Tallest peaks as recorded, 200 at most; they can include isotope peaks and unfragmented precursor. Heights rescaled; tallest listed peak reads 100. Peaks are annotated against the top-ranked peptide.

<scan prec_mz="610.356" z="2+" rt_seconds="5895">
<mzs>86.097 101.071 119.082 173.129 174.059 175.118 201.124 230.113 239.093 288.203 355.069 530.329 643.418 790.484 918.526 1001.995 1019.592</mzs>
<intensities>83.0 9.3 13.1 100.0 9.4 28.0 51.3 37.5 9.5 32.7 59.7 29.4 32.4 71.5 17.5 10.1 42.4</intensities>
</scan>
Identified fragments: 173.129 -> a2+, 86.097 -> immonium L/I, 790.484 -> y6+, 201.124 -> b2+, 1019.592 -> y8+, 230.113 -> int. TQ, 288.203 -> y2+, 643.418 -> y5+, 530.329 -> y4+, 175.118 -> y1+, 101.071 -> immonium Q
Best candidate: SLTQFLIELR (prob. 0.99)
Modified residues: none
Molecular formula: C56H94N14O16
Calculated monoisotopic mass: 1218.6972 Da
Bond coverage: 6 of 9

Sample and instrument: The analysed material came from Microbacterium sp. Experimental condition: strain: HG3. Digest: trypsin. Spectrometer: Q Exactive HF.